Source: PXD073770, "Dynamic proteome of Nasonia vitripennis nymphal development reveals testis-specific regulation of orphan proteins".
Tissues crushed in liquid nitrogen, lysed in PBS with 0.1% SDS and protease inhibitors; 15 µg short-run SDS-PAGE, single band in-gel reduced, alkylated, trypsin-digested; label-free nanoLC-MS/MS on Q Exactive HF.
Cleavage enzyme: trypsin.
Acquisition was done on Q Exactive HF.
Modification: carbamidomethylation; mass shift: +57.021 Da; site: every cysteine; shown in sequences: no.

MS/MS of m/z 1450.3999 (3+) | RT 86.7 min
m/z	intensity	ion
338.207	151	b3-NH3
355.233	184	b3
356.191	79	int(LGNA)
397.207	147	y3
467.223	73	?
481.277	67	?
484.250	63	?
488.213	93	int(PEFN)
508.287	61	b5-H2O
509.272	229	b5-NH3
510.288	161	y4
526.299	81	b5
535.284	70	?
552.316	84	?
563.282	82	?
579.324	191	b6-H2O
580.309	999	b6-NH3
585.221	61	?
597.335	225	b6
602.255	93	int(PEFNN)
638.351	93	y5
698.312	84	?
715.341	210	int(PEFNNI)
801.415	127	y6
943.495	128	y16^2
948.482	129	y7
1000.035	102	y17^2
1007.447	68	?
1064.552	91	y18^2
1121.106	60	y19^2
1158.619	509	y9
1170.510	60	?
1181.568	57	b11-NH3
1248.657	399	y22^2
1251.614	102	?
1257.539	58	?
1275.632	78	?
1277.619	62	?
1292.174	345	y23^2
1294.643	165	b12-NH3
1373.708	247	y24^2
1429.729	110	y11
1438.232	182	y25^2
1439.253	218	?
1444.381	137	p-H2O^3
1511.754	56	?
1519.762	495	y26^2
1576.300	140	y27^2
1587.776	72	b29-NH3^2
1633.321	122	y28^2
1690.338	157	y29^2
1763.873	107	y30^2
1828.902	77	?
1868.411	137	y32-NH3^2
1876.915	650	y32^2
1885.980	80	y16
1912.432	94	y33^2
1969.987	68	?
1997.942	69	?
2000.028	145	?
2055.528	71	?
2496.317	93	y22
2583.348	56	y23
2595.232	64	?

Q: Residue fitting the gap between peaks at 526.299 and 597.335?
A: Difference 71.036, in line with alanine (A) (residue mass 71.037).

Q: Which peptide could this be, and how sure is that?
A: QLLGNAPEFNNIYEYSPSALELGQTAVRDPIFYQLYSK
Posterior probability: 99%

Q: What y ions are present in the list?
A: y3, y4, y5, y6, y7, y9, y11, y16, y17, y18, y19, y22, y23, y24, y25, y26, y27, y28, y29, y30, y32 and y33.

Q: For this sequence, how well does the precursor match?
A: theoretical_mz=1450.3970; error=+2.0 ppm.

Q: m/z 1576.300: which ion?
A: m/z 1576.300 is due to y27^2, that is, the last 27 residues (IYEYSPSALELGQTAVRDPIFYQLYSK), charge 2+.

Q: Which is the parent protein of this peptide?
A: Uncharacterized protein (A0A7M7PXX6), residues 407 to 444; it is shared, with other genes numbering 2.